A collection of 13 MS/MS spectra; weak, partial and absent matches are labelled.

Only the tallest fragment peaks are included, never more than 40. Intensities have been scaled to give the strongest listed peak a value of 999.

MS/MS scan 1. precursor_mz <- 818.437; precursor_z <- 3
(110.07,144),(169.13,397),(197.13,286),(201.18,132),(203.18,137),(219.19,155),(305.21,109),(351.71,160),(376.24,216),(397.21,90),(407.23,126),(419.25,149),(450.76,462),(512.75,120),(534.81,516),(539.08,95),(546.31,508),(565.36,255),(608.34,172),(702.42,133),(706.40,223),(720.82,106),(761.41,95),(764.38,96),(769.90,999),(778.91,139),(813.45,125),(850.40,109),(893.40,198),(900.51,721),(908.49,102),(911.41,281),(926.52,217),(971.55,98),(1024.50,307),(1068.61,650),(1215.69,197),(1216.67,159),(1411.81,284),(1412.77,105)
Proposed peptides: {"(+304.21)-ATS(+79.97)PSTIPVFPAPTHNK(+304.21)": "strong", "(+304.21)-AT(+79.97)SPSTIPVFPAPTHNK(+304.21)": "very weak"}
Protein's organism: Phaeodactylum tricornutum
Fragment annotation for the first candidate:
110.07 imm H
169.13 int. PV-CO
197.13 int. PV
351.71 y3 2+
376.24 b1
450.76 y5 2+
534.81 y7 2+
546.31 b3-H3PO4
565.36 y2
608.34 y8 2+
702.42 y3
706.40 y10 2+
900.51 y5
911.41 b6-H2O
971.55 y6
1024.50 b7-H2O
1068.61 y7
1411.81 y10

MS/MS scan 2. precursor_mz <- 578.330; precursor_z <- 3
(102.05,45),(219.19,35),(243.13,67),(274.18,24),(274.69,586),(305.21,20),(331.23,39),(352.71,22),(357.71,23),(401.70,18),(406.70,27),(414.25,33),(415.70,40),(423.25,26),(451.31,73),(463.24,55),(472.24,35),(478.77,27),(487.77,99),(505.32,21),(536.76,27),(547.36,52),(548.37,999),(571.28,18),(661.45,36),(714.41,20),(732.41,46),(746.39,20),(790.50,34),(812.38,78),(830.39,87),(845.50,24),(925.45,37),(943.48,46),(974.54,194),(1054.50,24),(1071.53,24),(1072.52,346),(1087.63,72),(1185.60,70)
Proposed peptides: {"(+304.21)-SLS(+79.97)GTLEIPK(+304.21)": "strong"}
Protein's organism: Phaeodactylum tricornutum
Fragment annotation:
102.05 imm E
243.13 int. LE
274.69 y2 2+
305.21 cleaved tag
331.23 y3 2+
451.31 y1
505.32 b2
548.37 y2
661.45 y3
732.41 b5-H3PO4
790.50 y4
812.38 b5-H2O
830.39 b5
845.50 b6-H3PO4
943.48 b6
974.54 b7-H3PO4
1054.50 b7-H2O
1072.52 b7
1087.63 b8-H3PO4
1185.60 b8

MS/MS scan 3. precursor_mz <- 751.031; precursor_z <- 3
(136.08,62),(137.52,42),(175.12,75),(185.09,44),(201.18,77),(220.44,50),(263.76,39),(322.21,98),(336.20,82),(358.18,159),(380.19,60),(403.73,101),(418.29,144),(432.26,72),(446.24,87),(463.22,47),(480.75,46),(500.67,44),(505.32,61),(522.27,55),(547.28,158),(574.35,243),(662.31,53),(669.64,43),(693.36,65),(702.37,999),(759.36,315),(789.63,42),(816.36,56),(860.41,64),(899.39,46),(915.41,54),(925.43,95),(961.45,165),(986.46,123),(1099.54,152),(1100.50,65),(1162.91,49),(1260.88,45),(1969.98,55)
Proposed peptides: {"(+304.21)-SLS(+79.97)PYGSTLTTPDDAVSR": "strong"}
Protein's organism: Phaeodactylum tricornutum
Fragment annotation:
136.08 imm Y
175.12 y1
380.19 y7 2+
432.26 y4
505.32 b2
547.28 y5
574.35 b3-H3PO4
662.31 y6
759.36 y7
860.41 y8
961.45 y9

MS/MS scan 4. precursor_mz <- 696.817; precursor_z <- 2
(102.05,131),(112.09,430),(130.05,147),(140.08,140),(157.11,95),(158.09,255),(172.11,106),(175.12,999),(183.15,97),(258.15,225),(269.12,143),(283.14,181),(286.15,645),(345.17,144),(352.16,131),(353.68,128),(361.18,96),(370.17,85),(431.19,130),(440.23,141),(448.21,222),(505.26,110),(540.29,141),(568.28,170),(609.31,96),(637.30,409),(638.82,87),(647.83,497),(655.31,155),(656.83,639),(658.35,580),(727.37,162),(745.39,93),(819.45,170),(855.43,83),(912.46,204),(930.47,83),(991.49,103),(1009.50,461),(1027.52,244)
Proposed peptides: {"(+42.01)-SRPGQS(+79.97)PLSGER": "very strong"}
Protein's organism: Phaeodactylum tricornutum
Fragment annotation:
102.05 a1
112.09 imm R-NH3
130.05 b1
157.11 y1-H2O
158.09 y1-NH3
175.12 y1
258.15 a2
269.12 b2-NH3
283.14 int. PGQ
286.15 b2
361.18 y3
431.19 y4-NH3
440.23 b4
448.21 y4
505.26 y10-H3PO4 2+
540.29 a5
568.28 b5
637.30 b6-H3PO4
647.83 parent-H3PO4 2+
658.35 y6
727.37 y7-H3PO4
855.43 y8-H3PO4
912.46 y9-H3PO4
991.49 b10-H3PO4
1009.50 y10-H3PO4

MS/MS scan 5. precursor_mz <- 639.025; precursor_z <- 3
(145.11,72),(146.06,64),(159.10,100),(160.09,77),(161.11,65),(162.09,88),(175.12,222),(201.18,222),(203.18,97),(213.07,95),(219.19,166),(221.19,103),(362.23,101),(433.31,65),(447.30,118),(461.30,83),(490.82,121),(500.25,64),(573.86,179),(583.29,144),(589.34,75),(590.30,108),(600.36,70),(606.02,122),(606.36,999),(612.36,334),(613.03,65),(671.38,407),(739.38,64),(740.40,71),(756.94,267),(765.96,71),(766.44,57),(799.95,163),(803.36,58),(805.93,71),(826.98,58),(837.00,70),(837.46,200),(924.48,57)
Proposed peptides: {"(+304.21)-GVK(+304.21)SPS(+79.97)PTQIGR": "very strong"}
Protein's organism: Phaeodactylum tricornutum
Fragment annotation:
175.12 y1
362.23 b1
433.31 a2
447.30 b3 2+
461.30 b2
490.82 b4 2+
573.86 b6-H3PO4 2+
606.36 parent-H3PO4 3+
671.38 y6
740.40 y7-H3PO4
837.46 y8-H3PO4
924.48 y9-H3PO4

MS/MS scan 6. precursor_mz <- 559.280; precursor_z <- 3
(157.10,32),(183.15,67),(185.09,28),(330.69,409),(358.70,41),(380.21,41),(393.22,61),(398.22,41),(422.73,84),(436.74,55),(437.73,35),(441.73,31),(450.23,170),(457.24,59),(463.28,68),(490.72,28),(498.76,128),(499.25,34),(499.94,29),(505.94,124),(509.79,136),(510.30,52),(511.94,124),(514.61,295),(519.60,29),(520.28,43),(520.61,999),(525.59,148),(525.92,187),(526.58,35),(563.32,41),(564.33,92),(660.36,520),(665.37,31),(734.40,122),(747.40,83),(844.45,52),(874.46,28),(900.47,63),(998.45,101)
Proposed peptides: {"(+304.21)-SATTS(+79.97)PSPISSTR": "very strong"}
Protein's organism: Phaeodactylum tricornutum
Fragment annotation:
330.69 y6 2+
422.73 y8 2+
450.23 y4
457.24 y9-H3PO4 2+
463.28 b2
563.32 y5
564.33 b3
660.36 y6
665.37 b4
734.40 b5-H3PO4
747.40 y7
844.45 y8
998.45 b7-H2O

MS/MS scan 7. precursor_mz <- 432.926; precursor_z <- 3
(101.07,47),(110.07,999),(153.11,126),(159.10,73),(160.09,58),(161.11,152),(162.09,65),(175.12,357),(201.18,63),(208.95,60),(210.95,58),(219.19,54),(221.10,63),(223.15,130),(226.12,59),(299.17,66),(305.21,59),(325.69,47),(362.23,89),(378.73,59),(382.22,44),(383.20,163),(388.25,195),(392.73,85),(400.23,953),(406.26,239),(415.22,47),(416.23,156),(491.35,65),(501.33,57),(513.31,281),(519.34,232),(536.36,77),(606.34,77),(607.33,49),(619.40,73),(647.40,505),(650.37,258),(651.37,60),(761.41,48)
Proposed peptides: {"(+304.21)-TLQHIPQR": "very strong"}
Protein's organism: Phaeodactylum tricornutum
Fragment annotation:
101.07 imm Q
110.07 imm H
175.12 y1
226.12 int. PQ
305.21 cleaved tag
325.69 y5 2+
382.22 y3-H2O
383.20 y3-NH3
392.73 b4 2+
400.23 y3
406.26 b1
491.35 a2
501.33 b2-H2O
513.31 y4
519.34 b2
619.40 a3
647.40 b3
650.37 y5
761.41 y6-NH3

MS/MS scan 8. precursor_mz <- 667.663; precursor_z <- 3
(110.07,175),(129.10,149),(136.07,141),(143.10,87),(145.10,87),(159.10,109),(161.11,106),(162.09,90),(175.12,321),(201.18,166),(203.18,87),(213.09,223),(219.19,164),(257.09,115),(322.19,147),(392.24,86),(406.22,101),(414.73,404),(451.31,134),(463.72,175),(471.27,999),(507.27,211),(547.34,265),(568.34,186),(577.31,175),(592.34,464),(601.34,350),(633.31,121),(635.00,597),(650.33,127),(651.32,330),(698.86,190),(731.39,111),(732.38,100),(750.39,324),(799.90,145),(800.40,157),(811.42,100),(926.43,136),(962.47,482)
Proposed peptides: {"(+304.21)-SDGSVPDLPPSRS(+79.97)FR": "moderate", "(+304.21)-SDGSVPDLPPS(+79.97)RSFR": "very weak"}
Protein's organism: Phaeodactylum tricornutum
Fragment annotation for the first candidate:
175.12 y1
213.09 int. PD
322.19 y2
392.24 b1
414.73 y7-H3PO4 2+
463.72 y7 2+
471.27 y8-H3PO4 2+
507.27 b2
577.31 y10-H3PO4 2+
633.31 b4-H2O
635.00 parent-H3PO4 3+
651.32 b4
698.86 y13-H3PO4 2+
731.39 y6-H3PO4
732.38 b5-H2O
750.39 b5
926.43 y7
962.47 b7

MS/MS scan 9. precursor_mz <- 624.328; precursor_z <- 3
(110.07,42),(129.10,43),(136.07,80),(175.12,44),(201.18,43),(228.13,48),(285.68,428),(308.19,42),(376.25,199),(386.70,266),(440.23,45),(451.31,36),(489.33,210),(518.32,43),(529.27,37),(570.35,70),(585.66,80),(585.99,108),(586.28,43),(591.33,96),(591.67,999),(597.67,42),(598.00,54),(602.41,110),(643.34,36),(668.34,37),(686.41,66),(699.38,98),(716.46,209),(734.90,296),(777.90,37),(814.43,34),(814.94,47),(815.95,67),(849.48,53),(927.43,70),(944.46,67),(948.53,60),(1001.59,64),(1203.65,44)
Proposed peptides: {"(+304.21)-ALLNLGDSDIGRS(+79.97)R": "very strong"}
Protein's organism: Phaeodactylum tricornutum
Fragment annotation:
175.12 y1
228.13 int. LN
285.68 y5-H3PO4 2+
376.25 b1
386.70 y7-H3PO4 2+
489.33 b2
529.27 y10-H3PO4 2+
570.35 y5-H3PO4
586.28 y11-H3PO4 2+
591.67 parent-H3PO4 3+
602.41 b3
699.38 y13-H3PO4 2+
716.46 b4
944.46 y9-H3PO4
1001.59 b7
1203.65 b9

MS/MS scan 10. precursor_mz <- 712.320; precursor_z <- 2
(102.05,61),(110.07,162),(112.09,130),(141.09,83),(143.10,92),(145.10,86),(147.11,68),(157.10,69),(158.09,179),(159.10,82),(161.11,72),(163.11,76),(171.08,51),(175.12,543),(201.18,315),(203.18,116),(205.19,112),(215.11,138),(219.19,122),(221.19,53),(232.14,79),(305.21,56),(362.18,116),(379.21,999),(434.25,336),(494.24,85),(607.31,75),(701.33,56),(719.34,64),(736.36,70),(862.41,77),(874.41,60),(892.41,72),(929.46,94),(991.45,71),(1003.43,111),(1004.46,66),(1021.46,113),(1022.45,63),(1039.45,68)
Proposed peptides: {"(+304.21)-ESS(+79.97)EIDFGR": "weak", "(+304.21)-ES(+79.97)SEIDFGR": "weak"}
Protein's organism: Phaeodactylum tricornutum
Fragment annotation for the first candidate:
102.05 imm E
112.09 imm R-NH3
158.09 y1-NH3
175.12 y1
215.11 y2-NH3
232.14 y2
305.21 cleaved tag
362.18 y3-NH3
379.21 y3
434.25 b1
494.24 y4
607.31 y5
719.34 b4-H3PO4
736.36 y6
892.41 y8-H3PO4

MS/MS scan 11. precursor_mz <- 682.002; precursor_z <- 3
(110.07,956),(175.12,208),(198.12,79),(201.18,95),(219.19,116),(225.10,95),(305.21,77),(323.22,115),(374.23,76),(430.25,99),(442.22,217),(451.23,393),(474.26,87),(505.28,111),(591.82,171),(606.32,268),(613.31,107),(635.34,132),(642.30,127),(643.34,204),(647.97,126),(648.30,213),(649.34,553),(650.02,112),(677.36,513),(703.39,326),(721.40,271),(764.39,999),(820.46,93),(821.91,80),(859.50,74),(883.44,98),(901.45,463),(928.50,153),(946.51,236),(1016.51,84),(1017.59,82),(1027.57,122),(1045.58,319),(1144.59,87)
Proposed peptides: {"(+304.21)-SLTDVGS(+79.97)VHSATAASTR": "strong", "(+304.21)-S(+79.97)LTDVGSVHSATAASTR": "very weak"}
Protein's organism: Phaeodactylum tricornutum
Fragment annotation for the first candidate:
110.07 imm H
175.12 y1
225.10 int. HS
305.21 cleaved tag
442.22 y9-H2O 2+
451.23 y9 2+
505.28 y5
591.82 b9-H3PO4 2+
606.32 y6
613.31 y13-H3PO4 2+
635.34 b10-H3PO4 2+
649.34 parent-H3PO4 3+
677.36 y7
703.39 b4-H2O
721.40 b4
764.39 y8
859.50 b6-H2O
883.44 y9-H2O
901.45 y9
946.51 b7-H3PO4
1045.58 b8-H3PO4

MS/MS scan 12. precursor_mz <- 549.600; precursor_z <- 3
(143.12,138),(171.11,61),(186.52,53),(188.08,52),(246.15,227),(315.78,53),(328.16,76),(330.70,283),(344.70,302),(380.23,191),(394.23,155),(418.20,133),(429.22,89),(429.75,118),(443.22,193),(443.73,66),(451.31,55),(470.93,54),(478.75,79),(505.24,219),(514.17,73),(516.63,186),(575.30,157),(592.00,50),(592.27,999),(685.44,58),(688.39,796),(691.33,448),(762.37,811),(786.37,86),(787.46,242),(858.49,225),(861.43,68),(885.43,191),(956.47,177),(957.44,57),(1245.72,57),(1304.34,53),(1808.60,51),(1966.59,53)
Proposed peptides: {"(+304.21)-S(+79.97)GGSLVAVSSGDAR": "weak", "(+304.21)-SGGS(+79.97)LVAVSSGDAR": "weak"}
Protein's organism: Phaeodactylum tricornutum
Fragment annotation for the first candidate:
143.12 int. VA-CO
171.11 int. VA
246.15 y2
418.20 y4
505.24 y5
575.30 b4-H3PO4
592.27 y6
688.39 b5-H3PO4
691.33 y7
762.37 y8
786.37 b5
787.46 b6-H3PO4
858.49 b7-H3PO4
885.43 b6
956.47 b7

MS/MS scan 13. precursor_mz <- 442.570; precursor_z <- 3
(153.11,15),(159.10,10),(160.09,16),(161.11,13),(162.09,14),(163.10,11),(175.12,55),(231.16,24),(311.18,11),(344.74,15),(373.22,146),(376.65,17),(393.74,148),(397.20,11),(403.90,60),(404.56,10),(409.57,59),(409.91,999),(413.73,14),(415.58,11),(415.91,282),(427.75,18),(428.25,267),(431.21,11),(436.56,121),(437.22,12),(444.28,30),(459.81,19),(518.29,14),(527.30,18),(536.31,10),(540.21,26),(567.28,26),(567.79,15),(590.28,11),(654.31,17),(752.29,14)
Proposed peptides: {"(+304.21)-RIPDS(+79.97)PTR": "strong"}
Protein's organism: Phaeodactylum tricornutum
Fragment annotation:
175.12 y1
231.16 b1 2+
373.22 y3
376.65 y6 2+
393.74 b4 2+
409.91 parent-H3PO4 3+
428.25 b5-H3PO4 2+
436.56 parent-H2O 3+
527.30 b7-H3PO4 2+
540.21 y4
567.28 b7-H2O 2+
654.31 y6-H3PO4
752.29 y6

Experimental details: Sample origin: Phaeodactylum tricornutum. Trypsin digestion, iTRAQ 8-plex labelling, fractionation, IMAC phosphopeptide enrichment for phospho runs, LC-MS/MS on LTQ Orbitrap Velos or Velos Pro. Proteins were cut into peptides with trypsin. Recorded on LTQ Orbitrap Velos.